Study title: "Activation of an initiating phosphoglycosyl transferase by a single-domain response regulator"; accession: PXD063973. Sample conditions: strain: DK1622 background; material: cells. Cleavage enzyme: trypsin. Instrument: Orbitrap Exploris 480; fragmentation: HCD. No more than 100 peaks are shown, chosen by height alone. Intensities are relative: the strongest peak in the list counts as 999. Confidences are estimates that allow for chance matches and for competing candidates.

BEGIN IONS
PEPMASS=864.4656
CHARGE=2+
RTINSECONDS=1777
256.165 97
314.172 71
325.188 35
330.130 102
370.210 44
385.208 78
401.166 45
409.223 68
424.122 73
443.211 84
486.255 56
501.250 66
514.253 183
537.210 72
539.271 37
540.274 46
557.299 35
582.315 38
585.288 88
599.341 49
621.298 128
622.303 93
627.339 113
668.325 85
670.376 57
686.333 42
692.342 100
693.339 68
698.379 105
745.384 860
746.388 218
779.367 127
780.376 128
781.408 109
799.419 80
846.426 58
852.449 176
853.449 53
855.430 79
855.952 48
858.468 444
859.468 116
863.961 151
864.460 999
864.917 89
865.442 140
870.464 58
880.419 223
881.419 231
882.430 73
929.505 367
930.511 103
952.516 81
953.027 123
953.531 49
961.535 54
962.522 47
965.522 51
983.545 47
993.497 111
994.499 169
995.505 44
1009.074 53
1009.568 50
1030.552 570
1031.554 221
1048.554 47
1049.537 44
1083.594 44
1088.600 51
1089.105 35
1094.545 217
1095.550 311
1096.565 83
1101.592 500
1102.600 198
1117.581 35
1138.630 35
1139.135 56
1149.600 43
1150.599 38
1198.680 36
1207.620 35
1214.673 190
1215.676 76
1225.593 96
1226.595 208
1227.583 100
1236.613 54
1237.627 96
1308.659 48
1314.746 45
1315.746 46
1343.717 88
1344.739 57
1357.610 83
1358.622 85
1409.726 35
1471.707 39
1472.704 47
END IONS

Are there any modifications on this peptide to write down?
None to report.

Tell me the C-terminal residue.
R, arginine.

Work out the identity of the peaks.
y7 745.384, y8 858.468, y9 929.505, y10 1030.552, y11 1101.592, y12 1214.673, y13 1343.717, b3 256.165, b4 385.208, b5 514.253, b6 627.339, b7 698.379, b8 799.419, b9 870.464, b10 983.545, b8-H2O 781.408, b9-H2O 852.449, b10-H2O 965.522, a5 486.255, a6 599.341, a7 670.376, precursor-NH3^2 855.952, precursor^2 864.460, int(LAE) 314.172, int(AEE) 330.130, int(LAEE) 443.211, y7 M+1 746.388, b9-H2O M+1 853.449, y8 M+1 859.468, y9 M+1 930.511, y10 M+1 1031.554, y11 M+1 1102.600, y12 M+1 1215.676

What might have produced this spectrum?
{"ALAEELATALPASEVSR": 0.99}

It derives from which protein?
Hemin transport protein HemS (hemS, Q1DCP8), residues 346 to 362.

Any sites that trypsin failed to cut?
No missed sites.

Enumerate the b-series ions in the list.
b3, b4, b5, b6, b7, b8, b9 and b10.

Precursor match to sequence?
The error is +3.8 ppm, given a calculated m/z of 864.4623.